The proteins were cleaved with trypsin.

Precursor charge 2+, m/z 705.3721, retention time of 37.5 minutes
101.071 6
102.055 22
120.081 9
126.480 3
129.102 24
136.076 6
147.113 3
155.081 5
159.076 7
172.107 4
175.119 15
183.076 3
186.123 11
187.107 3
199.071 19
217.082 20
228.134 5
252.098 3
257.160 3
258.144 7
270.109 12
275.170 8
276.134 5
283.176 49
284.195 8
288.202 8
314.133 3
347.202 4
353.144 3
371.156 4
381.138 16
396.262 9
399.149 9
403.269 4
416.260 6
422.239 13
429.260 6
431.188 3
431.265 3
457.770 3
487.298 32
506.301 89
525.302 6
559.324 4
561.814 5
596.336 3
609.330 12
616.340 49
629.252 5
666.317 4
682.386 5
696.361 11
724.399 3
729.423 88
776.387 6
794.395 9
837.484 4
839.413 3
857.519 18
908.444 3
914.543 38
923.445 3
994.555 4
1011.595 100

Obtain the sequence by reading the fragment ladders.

Neutral precursor mass: 1408.730 Da, from m/z 705.3721 at charge 2+.

From a start of water plus a proton (19.018), the y ions read from the C-terminal end:
y1 175.119: +156.101 = R
y2 288.202: +113.083 = L/I
y3 416.260: +128.058 = Q
y4 487.298: +71.038 = A
y5 616.340: +129.042 = E
y6 729.423: +113.083 = L/I
y7 857.519: +128.096 = K
y8 914.543: +57.024 = G
y9 1011.595: +97.052 = P
Subtracting the last y ion from MH+: 398.14 = a gap of unknown composition

b series from the N-terminal end, starting value H+ (1.007):
b ion 183.076: +182.069 = a gap of unknown composition
b ion 270.109: +87.033 = S
b ion 399.149: +129.040 = E
b ion 794.395: +395.246 = a gap of unknown composition
b ion 923.445: +129.050 = E

What the steps support is (182.069 Da)SEPGKLEAQLR; they leave the rest open. Read L as L or I.

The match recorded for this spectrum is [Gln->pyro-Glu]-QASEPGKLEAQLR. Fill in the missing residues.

182.069 Da is [Gln->pyro-Glu]-QA, whose residues add up to 182.069.
Whole peptide: calculated 1408.731 Da, measured 1408.730.

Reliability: firm
Fragment annotation:
101.071: imm. Q
102.055: imm. E
155.081: a2
159.076: internal-AS
175.119: y1
183.076: b2
186.123: internal-GK
199.071: internal-SE-18
217.082: internal-SE
252.098: b3-18
270.109: b3
283.176: internal-PGK
288.202: y2
314.133: internal-SEP
371.156: a4
381.138: b4-18
396.262: internal-PGKL
399.149: b4
416.260: y3
429.260: y7^2+
457.770: y8^2+
487.298: y4
506.301: y9^2+
525.302: internal-PGKLE
561.814: y10-18^2+
596.336: internal-PGKLEA
616.340: y5
696.361: prec-18^2+
729.423: y6
776.387: b8-18
794.395: b8
857.519: y7
914.543: y8
923.445: b9
994.555: y9-17
1011.595: y9